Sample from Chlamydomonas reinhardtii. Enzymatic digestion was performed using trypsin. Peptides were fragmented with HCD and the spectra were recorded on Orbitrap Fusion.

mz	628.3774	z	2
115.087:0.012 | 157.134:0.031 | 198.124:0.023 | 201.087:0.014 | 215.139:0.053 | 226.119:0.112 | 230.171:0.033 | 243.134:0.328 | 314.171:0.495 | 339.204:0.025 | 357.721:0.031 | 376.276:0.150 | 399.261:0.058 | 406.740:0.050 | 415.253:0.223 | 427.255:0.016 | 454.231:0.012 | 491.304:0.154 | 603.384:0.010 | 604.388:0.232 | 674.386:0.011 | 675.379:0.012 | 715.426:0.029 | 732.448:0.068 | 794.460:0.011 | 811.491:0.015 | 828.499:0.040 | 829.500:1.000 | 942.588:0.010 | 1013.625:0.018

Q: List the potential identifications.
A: IEAIPQIDK[TMT6plex], probability 0.99

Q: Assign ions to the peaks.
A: y1 +K[TMT6plex] at 376.276, y2 +D at 491.304, y3 +I at 604.388, y4 +Q at 732.448, y5 +P at 829.500, y5^2 at 415.253, y6 +I at 942.588, y7 +A at 1013.625, b2 +IE at 243.134, b3 +A at 314.171, b4 +I at 427.255, y4-NH3 at 715.426, y4-H2O^2 at 357.721, y5-H2O at 811.491, y5-NH3^2 at 406.740, a2 at 215.139, a4 at 399.261, internal-PQ-CO at 198.124, internal-EA at 201.087, internal-PQ at 226.119, internal-IPQ at 339.204, internal-PQID at 454.231, intact tag at 230.171

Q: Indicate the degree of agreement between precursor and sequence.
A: The expected m/z is 628.3766, making the error +1.3 ppm.

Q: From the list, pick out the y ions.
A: y1, y2, y3, y4, y5, y6 and y7.

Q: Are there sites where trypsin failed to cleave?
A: Missed cleavages: none.

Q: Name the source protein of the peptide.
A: Glutathione S-transferase class-mu 26 kDa isozyme (P08515, Schistosoma japonicum), residues 183 to 191.